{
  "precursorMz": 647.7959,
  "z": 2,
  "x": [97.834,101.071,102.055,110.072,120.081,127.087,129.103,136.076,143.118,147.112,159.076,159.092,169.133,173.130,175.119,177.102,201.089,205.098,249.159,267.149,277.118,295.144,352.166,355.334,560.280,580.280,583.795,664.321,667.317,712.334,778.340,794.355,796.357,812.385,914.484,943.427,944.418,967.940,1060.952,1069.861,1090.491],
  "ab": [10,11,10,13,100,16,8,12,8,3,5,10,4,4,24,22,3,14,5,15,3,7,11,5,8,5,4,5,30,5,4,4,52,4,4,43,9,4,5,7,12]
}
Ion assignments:
- 101.071: immonium Q
- 102.055: immonium E
- 120.081: immonium F
- 136.076: immonium Y
- 175.119: y1
- 177.102: a2
- 205.098: b2
- 267.149: int. FF-CO
- 277.118: int. FE
- 295.144: int. FF
- 352.166: b3
- 580.280: y4
- 667.317: y5
- 778.340: y6-H2O
- 796.357: y6
- 943.427: y7
- 1090.491: y8
Sequences that fit:
#1 GFFFESYNQR (near certain, 99%)
Chemical formula: C61H79N15O17 | Explained intensity: 71% | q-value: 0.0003 | Source protein: dTDP-4-dehydrorhamnose 3,5-epimerase (rmlC, Q9HU21) | Protein positions: 24-33 | Order taken from the database: G1-F2, Y7-Q9

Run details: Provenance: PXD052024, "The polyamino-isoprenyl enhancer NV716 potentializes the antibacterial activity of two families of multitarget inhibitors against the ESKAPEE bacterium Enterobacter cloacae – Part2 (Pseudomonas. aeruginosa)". Species of origin: Pseudomonas aeruginosa BWHPSA046. Cleavage enzyme: trypsin. The spectra were recorded on Q Exactive Plus. Where isotope peaks gave a fragment's charge, it was converted to its singly charged m/z.